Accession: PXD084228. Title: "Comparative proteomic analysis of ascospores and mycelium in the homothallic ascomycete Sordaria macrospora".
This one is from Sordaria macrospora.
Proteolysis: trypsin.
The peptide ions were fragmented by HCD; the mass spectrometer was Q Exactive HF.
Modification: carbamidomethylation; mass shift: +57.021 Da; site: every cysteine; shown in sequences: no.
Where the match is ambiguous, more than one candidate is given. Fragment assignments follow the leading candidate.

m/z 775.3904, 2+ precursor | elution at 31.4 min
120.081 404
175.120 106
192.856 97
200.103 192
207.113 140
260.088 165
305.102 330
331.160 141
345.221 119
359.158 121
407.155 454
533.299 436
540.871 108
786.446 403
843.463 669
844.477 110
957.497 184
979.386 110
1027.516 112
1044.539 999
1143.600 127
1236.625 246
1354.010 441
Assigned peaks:
mz,ion
175.120,y1
345.221,y3
533.299,y5
786.446,y8
843.463,y9
957.497,y10
1044.539,y11
1143.600,y12
407.155,b4
1027.516,y11-NH3
207.113,a2
260.088,internal SGD
120.081,immonium F
Match: FSGDVSNGPGVTSGLR (prob. 90%)
Modified residues: none
Monoisotopic mass: 1548.7532 Da
Mass error: +8.4 ppm
Explained intensity: 69%
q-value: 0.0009
Source protein: Uncharacterized protein (SMACR_07838, A0A8S8ZTI9)
Residues: 109-124
Taxon: Sordaria macrospora
Precursor neutral mass: 1548.766 Da
Order not shown by the fragments: F1-D4, P9-V11, T12-S13, G14-L15